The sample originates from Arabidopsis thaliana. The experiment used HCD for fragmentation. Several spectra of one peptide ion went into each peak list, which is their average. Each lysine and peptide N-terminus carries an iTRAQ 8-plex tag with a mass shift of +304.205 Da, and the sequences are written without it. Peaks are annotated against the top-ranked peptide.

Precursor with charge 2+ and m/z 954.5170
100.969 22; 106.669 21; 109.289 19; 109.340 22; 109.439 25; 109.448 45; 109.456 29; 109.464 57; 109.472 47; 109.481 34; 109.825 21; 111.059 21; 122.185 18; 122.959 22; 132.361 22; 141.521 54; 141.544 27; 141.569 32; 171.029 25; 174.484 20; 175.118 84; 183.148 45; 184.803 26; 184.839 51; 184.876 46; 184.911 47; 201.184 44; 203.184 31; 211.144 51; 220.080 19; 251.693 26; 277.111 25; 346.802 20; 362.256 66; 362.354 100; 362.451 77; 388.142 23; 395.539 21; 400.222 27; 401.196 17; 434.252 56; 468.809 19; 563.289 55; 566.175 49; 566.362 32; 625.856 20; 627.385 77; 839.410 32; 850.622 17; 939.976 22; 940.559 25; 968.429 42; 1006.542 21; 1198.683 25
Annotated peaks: y1 +R at 175.118; y5 at 627.385; y8 +ISI at 940.559; y10 +EE at 1198.683; b1 +E at 434.252; b2 +E at 563.289; b4 +FE at 839.410; b5 +E at 968.429; y3-17 at 400.222
Assignment: EEFEEISIPILER - 99%
Monoisotopic mass: 1907.0195 Da | Matched intensity: 22% | Bonds covered: 7 of 12 | Order taken from the database: I6-I8, P9-E12